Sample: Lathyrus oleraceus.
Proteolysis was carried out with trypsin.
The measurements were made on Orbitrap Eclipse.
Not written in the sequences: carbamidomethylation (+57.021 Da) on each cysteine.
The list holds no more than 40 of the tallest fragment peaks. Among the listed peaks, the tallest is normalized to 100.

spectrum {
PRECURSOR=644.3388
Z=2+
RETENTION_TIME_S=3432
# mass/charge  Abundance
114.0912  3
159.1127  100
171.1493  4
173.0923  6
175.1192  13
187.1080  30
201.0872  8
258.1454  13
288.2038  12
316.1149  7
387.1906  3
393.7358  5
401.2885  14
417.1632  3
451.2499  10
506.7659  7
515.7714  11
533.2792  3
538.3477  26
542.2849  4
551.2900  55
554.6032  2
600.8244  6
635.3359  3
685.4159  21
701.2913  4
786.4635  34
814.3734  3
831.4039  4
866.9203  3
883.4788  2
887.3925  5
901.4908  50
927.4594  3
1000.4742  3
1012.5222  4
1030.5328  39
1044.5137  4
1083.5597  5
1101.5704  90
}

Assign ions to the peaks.
175.1192 y1 +R, 288.2038 y2 +I, 401.2885 y3 +I, 538.3477 y4 +H, 685.4159 y5 +F, 786.4635 y6 +T, 393.7358 y6(2+), 901.4908 y7 +D, 451.2499 y7(2+), 1030.5328 y8 +E, 515.7714 y8(2+), 1101.5704 y9 +A, 551.2900 y9(2+), 600.8244 y10(2+) +V, 187.1080 b2 +SV, 258.1454 b3 +A, 387.1906 b4 +E, 887.3925 b8, 1000.4742 b9 +I, 883.4788 y7-H2O, 1012.5222 y8-H2O, 506.7659 y8-H2O(2+), 1083.5597 y9-H2O, 542.2849 y9-H2O(2+), 159.1127 a2, 635.3359 precursor-H2O(2+), 173.0923 AE-CO internal, 201.0872 AE internal, 316.1149 AED internal, 417.1632 AEDT internal

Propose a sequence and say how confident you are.
SVAEDTFHIIR - 0.99

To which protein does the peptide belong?
Outer envelope pore protein 16, chloroplastic (OEP16, Q41050, Pisum sativum), residues 44 to 54; number of other genes with the same peptide: 1.

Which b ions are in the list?
b2, b3, b4, b8 and b9.